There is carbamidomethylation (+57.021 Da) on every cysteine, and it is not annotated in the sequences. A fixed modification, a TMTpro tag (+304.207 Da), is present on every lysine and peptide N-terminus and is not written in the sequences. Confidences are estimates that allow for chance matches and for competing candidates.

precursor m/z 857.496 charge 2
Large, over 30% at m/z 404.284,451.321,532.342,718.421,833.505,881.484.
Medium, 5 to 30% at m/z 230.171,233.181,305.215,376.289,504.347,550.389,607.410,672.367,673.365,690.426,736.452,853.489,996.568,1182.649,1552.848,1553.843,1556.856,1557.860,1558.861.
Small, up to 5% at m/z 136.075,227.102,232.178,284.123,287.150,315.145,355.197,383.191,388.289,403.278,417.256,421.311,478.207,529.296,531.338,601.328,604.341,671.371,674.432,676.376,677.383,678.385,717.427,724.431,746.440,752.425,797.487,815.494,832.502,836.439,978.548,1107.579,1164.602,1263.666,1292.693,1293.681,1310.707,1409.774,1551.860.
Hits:
1. VQWYPEGVK (secure)
Modified residues: only the fixed ones
Theoretical neutral mass: 1712.9747 Da
Intensity explained: 82%
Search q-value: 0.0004
Observed mass: 1712.977 Da
Fragment assignments:
Y immonium	136.08
int(PE)	227.10
int(PEG)	284.12
int(QW-28)	287.15
whole tag	305.22
int(QW)	315.15
a1	376.29
int(PEGV)	383.19
b1	404.28
y5^2	417.26
y1	451.32
int(QWY)	478.21
a2	504.35
b2	532.34
y2	550.39
y3	607.41
a3	690.43
b3	718.42
y4	736.45
y5-18	815.49
y5	833.51
a4	853.49
b4	881.48
y6	996.57
b6	1107.58
b7	1164.60
y7	1182.65
b8	1263.67
y8-18	1292.69
y8-17	1293.68
y8	1310.71

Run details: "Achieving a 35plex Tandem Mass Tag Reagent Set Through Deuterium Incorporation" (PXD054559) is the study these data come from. Species of origin: Homo sapiens. Conditions of this sample: material: cells. Enzyme: trypsin. Fragmentation: HCD.